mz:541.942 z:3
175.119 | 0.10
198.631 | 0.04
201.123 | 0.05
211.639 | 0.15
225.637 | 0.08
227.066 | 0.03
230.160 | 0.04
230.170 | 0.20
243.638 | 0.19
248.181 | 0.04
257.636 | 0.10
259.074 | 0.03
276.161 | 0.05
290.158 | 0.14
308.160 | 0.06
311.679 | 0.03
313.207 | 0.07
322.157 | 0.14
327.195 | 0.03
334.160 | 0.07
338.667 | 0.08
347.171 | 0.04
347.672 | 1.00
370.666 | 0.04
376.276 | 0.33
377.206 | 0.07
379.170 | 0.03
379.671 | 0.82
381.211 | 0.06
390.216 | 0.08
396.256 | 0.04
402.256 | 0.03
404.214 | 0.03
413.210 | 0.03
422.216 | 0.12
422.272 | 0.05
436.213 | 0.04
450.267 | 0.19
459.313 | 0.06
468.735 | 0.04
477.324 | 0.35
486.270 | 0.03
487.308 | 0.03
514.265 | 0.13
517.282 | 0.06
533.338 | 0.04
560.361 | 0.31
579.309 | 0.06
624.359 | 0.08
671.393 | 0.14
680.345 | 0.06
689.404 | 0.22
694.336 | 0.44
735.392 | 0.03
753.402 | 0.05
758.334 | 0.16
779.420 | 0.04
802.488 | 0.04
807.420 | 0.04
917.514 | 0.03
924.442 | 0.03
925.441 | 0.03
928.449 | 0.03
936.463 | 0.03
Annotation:
ion	m/z
b4++	379.671
b4-CH4SO+	694.336
y2+	477.324
y1+	376.276
y3-CH4SO+	560.361
y4-CH4SO+	689.404
cleaved tag	230.170
b2-CH4SO+	450.267
b4+	758.334
b3++	322.157
b2+	514.265
b2++	257.636
y3+	624.359
b1+	377.206
b3-CH4SO+	579.309
y2-H2O+	459.313
y4+	753.402
b4-H2O++	370.666
y2-H2O++	230.160
b5++	436.213
y5-CH4SO+	802.488
b5-CH4SO+	807.420
b6-CH4SO+	936.463
a2+	486.270
y6-CH4SO+	917.514
y4-H2O+	735.392
Candidate: [+229.1629]-M[+15.9949]HEDIEM[+15.9949]TK[+229.1629]
Chance of being right: 0.99
Theoretical neutral mass: 1622.8050 Da | Matched intensity: 55% | Backbone bonds with an ion: 8 of 8 | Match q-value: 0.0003 | Precursor neutral mass: 1622.804 Da

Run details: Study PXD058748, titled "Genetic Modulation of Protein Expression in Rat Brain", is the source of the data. Biological source: Rattus norvegicus. The sample: material: whole brain. The protein sample was treated with trypsin for digestion. Fragment spectra were generated by HCD and measured on Orbitrap Fusion.